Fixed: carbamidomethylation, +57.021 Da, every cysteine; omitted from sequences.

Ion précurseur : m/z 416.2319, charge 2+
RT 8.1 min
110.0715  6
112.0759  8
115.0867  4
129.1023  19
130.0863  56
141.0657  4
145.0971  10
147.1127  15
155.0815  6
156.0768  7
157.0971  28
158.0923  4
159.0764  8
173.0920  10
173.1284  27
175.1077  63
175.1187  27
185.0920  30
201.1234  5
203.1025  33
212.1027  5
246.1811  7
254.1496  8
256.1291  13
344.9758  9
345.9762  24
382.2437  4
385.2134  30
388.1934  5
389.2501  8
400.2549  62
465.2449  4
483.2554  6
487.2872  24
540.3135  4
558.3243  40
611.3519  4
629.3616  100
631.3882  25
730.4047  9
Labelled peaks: 147.1127 -> y(1); 246.1811 -> y(2); 400.2549 -> y(4); 487.2872 -> y(5); 558.3243 -> y(6); 629.3616 -> y(7); 730.4047 -> y(8); 203.1025 -> b(2); 129.1023 -> y(1)-H2O; 130.0863 -> y(1)-NH3; 382.2437 -> y(4)-H2O; 540.3135 -> y(6)-H2O; 611.3519 -> y(7)-H2O; 185.0920 -> b(2)-H2O; 256.1291 -> b(3)-H2O; 175.1077 -> a(2); 141.0657 -> int. AS-H2O; 145.0971 -> int. TA-CO; 155.0815 -> int. PG; 157.0971 -> int. GV; 159.0764 -> int. AS; 173.0920 -> int. TA; 254.1496 -> int. PGV
Sequences that fit:
* TTAASPGVK (confidence 99%)
Mods: none
Elemental formula: C35H62N10O13
Intensity explained: 73%
Protein: Dolichyl-diphosphooligosaccharide--protein glycosyltransferase subunit STT3 (A0A0F7SM59)
Position in protein: 757-765
Species: Phaffia rhodozyma
Residues the ladder does not order: P6-G7

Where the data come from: The sample comes from Phaffia rhodozyma. The sample: strain: CBS 6938; material: cells; time: 12 h culture; extract: K-ε-GG ubiquitin remnant peptide enrichment. Digestion was done with trypsin. Recorded with HCD fragmentation (instrument: Q Exactive HF-X).